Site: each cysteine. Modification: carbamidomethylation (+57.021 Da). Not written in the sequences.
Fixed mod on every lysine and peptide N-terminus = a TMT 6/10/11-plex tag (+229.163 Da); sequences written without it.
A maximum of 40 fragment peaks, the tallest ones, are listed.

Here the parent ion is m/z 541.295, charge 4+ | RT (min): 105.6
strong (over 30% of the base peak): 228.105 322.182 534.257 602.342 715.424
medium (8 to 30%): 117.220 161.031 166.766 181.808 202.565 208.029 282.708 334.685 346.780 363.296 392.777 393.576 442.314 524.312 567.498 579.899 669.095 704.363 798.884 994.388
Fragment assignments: 322.182 = y2 +FR, 534.257 = y4 +PD, 704.363 = y6 +GI, 442.314 = b2 +VI, 602.342 = b3 +C, 715.424 = b4 +L
Call: VICLVGAGISTSAGIPDFR (prob. 90%)
Calculated mass: 2161.1768 Da
Intensity explained: 40%
Cleavages seen: 6 of 18
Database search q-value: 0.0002
From protein: NAD-dependent protein deacetylase sirtuin-2 (Sirt2, Q8VDQ8)

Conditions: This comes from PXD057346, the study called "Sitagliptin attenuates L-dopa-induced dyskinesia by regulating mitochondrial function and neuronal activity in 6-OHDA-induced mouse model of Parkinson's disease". This sample is of Mus musculus origin. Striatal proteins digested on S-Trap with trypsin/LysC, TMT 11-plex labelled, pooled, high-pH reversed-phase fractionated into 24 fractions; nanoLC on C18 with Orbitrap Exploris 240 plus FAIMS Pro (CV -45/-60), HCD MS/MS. The sample: run type: fraction series; material: striatum; mixed conditions: vehicle + L-dopa and sitagliptin + L-dopa; fraction: fraction 03. Digestion protease: trypsin. The mass spectrometer used was Orbitrap Exploris 240, with HCD as the fragmentation method.